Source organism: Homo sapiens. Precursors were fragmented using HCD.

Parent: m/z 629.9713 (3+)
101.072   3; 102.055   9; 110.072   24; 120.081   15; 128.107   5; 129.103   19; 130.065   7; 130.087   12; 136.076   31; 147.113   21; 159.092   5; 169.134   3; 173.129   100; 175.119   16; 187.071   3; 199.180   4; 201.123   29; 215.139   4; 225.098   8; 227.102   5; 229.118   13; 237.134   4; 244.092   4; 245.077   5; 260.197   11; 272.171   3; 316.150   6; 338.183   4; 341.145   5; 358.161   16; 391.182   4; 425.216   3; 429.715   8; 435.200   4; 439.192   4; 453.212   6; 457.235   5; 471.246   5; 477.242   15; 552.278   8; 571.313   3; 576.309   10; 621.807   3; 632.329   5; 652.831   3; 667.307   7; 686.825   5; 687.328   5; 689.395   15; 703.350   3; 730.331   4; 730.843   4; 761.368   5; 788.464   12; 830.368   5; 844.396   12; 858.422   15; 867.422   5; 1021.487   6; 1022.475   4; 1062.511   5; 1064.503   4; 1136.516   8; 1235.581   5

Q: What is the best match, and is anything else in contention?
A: SLDISHVDYPENEEIK, probability 99%

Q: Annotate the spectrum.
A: y1 +K 147.113, y2 +I 260.197, y5 +NEE 632.329, y6 +E 761.368, y7 +P 858.422, y7++ 429.715, y8 +Y 1021.487, y9 +D 1136.516, y10 +V 1235.581, y11++ +H 686.825, y14++ +DIS 844.396, b2 +SL 201.123, b3 +D 316.150, b8 867.422, y1-H2O 129.103, y1-NH3 130.087, a2 173.129, int SH 225.098, int PE 227.102, int LD 229.118, int HV 237.134, int EN 244.092, int ISH 338.183, int PEN 341.145, int SHVD 439.192, int DISH 453.212, imm. E 102.055, imm. H 110.072, imm. Y 136.076, y11++ 13C 687.328